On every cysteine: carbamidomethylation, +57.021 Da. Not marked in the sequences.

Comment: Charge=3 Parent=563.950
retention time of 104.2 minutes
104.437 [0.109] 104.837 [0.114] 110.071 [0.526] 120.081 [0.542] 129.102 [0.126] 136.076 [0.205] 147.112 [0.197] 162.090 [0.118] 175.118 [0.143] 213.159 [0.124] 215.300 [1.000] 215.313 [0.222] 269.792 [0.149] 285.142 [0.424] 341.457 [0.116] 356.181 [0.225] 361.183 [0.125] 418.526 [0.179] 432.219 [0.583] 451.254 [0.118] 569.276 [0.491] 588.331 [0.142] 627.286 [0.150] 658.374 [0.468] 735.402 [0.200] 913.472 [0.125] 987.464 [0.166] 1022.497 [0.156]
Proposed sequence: [Gln->pyro-Glu]-QILVHEGDFVHAGER 99%
Mods: cyclisation to pyroglutamate on the N-terminus | Theoretical neutral mass: 1688.8271 Da | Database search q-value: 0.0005 | Protein match: DNA-directed RNA polymerase subunit beta' (rpoC, B9L7J7) | Residues: 1319-1333 | Measured neutral mass: 1688.828 Da | Residues the ladder does not order: Q1-V4, H5-E6, G7-F9, G13-E14
Identified fragments: 432.219 (y4) | 120.081 (imm. F) | 110.071 (imm. H) | 569.276 (y5) | 285.142 (y5++) | 987.464 (y9) | 1022.497 (b9) | 627.286 (y11++) | 175.118 (y1) | 361.183 (y3) | 213.159 (internal-LV)

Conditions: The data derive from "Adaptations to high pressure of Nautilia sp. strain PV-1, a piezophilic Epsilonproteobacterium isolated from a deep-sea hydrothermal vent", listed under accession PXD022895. Species sampled: Nautilia sp. PV-1. Sample details: strain: PV-1; material: cells; genome: NZ_CP026530. The peptides come from proteins digested with trypsin. The instrument was Q Exactive HF.